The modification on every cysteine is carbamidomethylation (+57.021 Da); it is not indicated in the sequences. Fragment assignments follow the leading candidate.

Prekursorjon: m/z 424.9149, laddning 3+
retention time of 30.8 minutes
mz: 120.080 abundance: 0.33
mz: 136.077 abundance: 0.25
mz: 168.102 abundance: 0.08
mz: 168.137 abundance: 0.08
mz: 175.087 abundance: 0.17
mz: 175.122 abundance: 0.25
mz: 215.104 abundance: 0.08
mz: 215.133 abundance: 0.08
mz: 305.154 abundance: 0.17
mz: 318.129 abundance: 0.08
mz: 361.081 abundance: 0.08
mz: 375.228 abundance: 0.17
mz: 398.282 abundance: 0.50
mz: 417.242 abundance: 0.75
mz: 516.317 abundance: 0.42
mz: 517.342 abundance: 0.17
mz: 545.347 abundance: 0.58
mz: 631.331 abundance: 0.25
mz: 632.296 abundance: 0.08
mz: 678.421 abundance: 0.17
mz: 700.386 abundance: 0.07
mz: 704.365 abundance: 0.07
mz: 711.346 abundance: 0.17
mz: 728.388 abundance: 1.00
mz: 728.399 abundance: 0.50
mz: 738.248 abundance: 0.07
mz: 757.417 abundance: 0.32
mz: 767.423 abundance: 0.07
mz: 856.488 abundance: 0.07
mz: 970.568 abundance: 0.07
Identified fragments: 175.122 = y1, 417.242 = y3, 516.317 = y4, 631.331 = y5, 728.399 = y6, 398.282 = b4, 545.347 = b5, 757.417 = b7, 856.488 = b8, 215.104 = internal-DV, 120.080 = imm(F)
Possible sequences:
1. KVGIFPDVLER: 99%
Formula: C59H97N15O16; Calculated mass: 1271.7238 Da; Intensity explained: 57%; Cleavages seen: 6 of 10; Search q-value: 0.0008; Protein match: Protein IN CHLOROPLAST ATPASE BIOGENESIS, chloroplastic-like (LOC101505098, A0A1S2XT74); Residues: 182-192; Protein's organism: Cicer arietinum

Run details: Organism of origin: Cicer arietinum. The digesting enzyme was trypsin. The experiment used TripleTOF 6600 as its mass spectrometer.